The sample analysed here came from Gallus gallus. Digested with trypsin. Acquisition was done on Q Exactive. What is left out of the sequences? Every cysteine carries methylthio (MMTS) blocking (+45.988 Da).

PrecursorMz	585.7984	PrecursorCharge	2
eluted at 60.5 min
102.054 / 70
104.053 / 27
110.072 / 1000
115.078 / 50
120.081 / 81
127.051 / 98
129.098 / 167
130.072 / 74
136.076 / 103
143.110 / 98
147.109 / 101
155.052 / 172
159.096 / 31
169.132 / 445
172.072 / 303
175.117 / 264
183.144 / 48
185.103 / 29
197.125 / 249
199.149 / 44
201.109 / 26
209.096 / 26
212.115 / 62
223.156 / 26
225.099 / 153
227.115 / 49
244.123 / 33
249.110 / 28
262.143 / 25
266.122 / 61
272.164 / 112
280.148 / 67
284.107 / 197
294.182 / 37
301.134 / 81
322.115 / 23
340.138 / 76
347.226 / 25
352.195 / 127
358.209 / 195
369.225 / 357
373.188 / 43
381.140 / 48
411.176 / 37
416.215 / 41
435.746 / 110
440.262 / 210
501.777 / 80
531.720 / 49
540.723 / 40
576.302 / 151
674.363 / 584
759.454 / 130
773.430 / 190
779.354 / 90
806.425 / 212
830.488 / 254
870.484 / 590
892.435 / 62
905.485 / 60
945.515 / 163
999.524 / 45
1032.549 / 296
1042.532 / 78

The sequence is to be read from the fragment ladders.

Charge 2+ and m/z 585.7984 put the neutral mass of the precursor at 1169.582 Da.

The y ions, taken from the C-terminus, build up from water plus a proton (19.018):
y1 175.117: +156.099 = R
y3 369.225: +194.108 = a mass that would fit P + P
y4 440.262: +71.037 = A
y6 674.363: +234.101 = a gap that fits A + Y, or F + S, or H + P (order open)
y7 773.430: +99.067 = V
y8 870.484: +97.054 = P
y9 999.524: +129.040 = E
What remains between the final y ion and the whole peptide (MH+)? 171.07 = a gap that fits G + N (order open)

Reading, N- to C-terminus: [171.07 Da]EPV[234.101 Da]A[194.108 Da]R (unresolved stretches are given as masses).

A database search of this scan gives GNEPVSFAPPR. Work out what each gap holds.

171.07 Da is GN, whose residues add up to 171.064.
234.101 Da is SF, whose residues add up to 234.100.
194.108 Da is PP, whose residues add up to 194.106.
The peptide's calculated mass is 1169.583 Da.

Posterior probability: 99%
Peak labels:
102.05,E immonium
120.08,F immonium
172.07,b2
175.12,y1
352.20,y3-NH3
369.23,y3
381.14,b4-NH3
435.75,y8^2
440.26,y4
674.36,y6
773.43,y7
870.48,y8
999.52,y9